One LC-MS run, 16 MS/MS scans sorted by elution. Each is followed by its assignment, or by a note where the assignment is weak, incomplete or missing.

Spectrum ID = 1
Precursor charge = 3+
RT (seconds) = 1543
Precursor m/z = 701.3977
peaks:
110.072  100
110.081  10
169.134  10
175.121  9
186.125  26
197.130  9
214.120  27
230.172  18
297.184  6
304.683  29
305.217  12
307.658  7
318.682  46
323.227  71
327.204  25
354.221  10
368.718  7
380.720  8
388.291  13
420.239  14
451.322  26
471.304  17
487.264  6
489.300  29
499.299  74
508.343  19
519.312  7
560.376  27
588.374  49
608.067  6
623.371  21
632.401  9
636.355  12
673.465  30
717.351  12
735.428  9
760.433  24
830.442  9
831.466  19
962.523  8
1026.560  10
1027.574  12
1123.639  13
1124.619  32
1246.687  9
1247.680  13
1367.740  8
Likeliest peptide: unidentified
Seems to contain ions of: [TMTpro]-GHHVLEPPVITEQSPR, 3+, precursor 700.72. Ions: 175.121: y1, 487.264: y4, 636.355: b3, 717.351: y6, 830.442: y7, 1026.560: y9

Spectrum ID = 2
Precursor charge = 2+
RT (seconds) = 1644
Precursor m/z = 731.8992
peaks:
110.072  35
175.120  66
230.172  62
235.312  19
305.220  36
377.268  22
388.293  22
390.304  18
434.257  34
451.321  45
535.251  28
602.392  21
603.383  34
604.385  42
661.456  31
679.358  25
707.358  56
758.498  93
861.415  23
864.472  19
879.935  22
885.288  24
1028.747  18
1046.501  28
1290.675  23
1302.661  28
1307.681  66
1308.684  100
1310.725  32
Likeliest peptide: no confident match

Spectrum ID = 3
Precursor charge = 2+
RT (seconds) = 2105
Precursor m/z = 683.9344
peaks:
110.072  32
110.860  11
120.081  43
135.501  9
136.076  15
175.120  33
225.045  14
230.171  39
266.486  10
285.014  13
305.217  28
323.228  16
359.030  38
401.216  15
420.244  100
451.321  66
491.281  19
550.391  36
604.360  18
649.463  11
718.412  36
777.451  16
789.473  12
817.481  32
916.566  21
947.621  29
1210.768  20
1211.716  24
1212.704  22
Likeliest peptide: [TMTpro]-DANIVVK[TMTpro] [likely, 70%]
Ion assignments: 305.217: cleaved tag, 420.244: b1, 451.321: y1, 491.281: b2, 550.391: y2, 649.463: y3, 718.412: b4, 817.481: b5, 947.621: y6

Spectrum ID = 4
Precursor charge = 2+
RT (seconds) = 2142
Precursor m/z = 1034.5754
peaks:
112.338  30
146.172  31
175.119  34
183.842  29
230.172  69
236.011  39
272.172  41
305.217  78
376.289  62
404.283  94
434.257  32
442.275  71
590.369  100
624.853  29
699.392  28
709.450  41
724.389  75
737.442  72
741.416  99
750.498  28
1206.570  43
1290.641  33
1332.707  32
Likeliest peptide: no peptide assigned

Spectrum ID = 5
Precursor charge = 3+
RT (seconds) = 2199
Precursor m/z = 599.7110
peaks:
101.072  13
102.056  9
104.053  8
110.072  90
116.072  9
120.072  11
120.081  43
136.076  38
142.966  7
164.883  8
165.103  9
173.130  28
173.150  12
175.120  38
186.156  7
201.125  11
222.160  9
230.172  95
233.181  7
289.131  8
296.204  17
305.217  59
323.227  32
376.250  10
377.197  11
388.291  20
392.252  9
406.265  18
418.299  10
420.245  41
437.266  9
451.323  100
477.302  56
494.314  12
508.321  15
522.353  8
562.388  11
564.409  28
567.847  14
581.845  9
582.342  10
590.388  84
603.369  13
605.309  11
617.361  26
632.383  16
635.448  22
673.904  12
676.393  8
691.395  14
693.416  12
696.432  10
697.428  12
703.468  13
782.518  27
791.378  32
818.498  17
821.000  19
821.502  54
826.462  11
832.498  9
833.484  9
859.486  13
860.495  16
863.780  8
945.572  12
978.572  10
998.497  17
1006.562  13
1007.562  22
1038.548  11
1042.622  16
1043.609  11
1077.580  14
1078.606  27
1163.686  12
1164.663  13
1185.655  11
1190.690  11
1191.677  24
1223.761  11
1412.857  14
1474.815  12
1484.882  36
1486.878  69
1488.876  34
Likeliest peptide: [TMTpro]-DK[TMTpro]YFAIK[TMTpro] [very likely, 95%]
Taxon: Mus musculus
Ion assignments: 120.081: Imm-F, 136.076: Imm-Y, 305.217: cleaved tag, 392.252: a1, 420.245: b1, 451.323: y1, 508.321: b3++, 564.409: y2, 581.845: b4++, 582.342: b4++ isotope, 617.361: b5++, 635.448: y3, 673.904: b6++, 782.518: y4, 945.572: y5
Likely co-fragmented peptide: [TMTpro]-TALINSTGEEVAMR, 3+, precursor 599.33. Ions: 175.120: y1, 377.197: y3, 477.302: b2, 590.388: b3, 605.309: y5, 703.468: b4, 791.378: y7

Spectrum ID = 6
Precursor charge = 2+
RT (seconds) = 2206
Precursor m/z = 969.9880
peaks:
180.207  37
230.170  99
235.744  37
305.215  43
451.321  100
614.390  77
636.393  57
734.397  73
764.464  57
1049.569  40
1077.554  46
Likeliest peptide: none found

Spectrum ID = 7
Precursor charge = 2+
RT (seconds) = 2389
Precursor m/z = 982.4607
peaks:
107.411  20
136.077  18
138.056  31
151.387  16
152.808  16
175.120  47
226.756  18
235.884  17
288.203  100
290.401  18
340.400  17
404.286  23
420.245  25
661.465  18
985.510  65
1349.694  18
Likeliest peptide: not identified

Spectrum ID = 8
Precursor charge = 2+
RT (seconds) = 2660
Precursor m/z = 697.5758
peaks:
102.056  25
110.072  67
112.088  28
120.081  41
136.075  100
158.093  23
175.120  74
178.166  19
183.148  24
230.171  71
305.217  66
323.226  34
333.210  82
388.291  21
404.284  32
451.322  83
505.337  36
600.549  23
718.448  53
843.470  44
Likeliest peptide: no peptide assigned

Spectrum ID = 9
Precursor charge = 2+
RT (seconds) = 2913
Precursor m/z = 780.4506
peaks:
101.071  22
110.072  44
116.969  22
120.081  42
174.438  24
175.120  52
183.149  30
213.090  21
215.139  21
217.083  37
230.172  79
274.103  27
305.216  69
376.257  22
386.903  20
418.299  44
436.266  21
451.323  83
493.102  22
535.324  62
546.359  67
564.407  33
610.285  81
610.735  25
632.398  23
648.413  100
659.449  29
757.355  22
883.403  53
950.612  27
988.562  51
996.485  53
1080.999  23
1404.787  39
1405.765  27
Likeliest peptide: none found

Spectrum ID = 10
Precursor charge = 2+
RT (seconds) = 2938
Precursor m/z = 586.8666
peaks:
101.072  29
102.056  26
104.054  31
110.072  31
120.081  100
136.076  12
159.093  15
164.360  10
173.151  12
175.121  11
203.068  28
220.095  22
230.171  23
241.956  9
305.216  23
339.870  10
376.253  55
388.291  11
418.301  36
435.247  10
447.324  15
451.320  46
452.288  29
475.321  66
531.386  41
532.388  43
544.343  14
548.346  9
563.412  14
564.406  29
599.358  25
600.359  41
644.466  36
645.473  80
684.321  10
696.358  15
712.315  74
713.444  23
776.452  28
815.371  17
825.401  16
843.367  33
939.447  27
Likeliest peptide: no confident match

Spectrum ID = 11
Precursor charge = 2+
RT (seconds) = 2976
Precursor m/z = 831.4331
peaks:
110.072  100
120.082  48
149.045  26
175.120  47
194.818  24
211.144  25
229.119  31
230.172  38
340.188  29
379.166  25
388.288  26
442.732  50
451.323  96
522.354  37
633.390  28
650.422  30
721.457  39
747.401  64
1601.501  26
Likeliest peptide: unidentified

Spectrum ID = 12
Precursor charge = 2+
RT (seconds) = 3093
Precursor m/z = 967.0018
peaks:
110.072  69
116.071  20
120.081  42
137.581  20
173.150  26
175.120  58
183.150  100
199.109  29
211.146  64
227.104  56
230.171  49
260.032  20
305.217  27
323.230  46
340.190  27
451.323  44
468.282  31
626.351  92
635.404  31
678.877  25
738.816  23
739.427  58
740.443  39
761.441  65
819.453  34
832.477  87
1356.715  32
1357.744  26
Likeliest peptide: no confident match

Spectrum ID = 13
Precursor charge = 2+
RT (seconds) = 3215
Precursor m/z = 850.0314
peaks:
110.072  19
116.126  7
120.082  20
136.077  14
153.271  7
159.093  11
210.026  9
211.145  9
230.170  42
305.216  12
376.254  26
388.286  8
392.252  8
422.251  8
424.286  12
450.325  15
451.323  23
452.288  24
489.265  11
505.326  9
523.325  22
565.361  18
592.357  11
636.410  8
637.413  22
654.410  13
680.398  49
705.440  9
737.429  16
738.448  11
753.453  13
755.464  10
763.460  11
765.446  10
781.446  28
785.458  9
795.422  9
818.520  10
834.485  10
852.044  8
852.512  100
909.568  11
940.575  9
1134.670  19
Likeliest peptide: [TMTpro]-SSLLIWMLK[TMTpro] [toss-up, 50%]; else [TMTpro]-ISSLERSGLK[TMTpro] isolated at M+1 [long shot, 15%]
Ion assignments, assuming the first: 159.093: Imm-W, 305.216: cleaved tag, 392.252: b1, 451.323: y1, 592.357: b3, 654.410: y8++, 705.440: b4, 818.520: b5

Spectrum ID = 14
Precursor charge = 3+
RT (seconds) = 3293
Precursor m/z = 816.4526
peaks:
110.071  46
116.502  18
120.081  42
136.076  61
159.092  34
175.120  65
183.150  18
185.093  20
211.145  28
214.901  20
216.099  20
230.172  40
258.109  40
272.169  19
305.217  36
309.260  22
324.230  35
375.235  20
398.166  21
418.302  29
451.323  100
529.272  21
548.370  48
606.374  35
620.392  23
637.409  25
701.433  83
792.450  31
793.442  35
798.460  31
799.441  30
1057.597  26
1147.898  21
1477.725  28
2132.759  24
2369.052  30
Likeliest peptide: no confident match

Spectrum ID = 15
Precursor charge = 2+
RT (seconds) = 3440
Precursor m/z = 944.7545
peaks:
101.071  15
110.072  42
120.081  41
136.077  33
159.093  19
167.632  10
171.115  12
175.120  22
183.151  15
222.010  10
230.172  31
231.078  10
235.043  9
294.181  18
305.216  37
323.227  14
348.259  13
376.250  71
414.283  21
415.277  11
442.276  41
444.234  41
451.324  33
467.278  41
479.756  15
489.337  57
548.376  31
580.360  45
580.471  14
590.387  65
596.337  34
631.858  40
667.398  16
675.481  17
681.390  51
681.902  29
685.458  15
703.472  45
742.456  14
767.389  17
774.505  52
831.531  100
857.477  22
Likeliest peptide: none found

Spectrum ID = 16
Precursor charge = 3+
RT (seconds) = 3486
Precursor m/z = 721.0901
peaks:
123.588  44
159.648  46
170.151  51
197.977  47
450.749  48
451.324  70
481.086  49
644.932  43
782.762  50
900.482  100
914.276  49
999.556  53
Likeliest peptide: unassigned

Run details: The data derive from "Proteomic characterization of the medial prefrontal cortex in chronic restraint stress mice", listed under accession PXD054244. The origin of the sample is Mus musculus. Recorded for this sample: material: medial prefrontal cortex. For digestion, trypsin was used. Acquisition instrument: Orbitrap Fusion Lumos.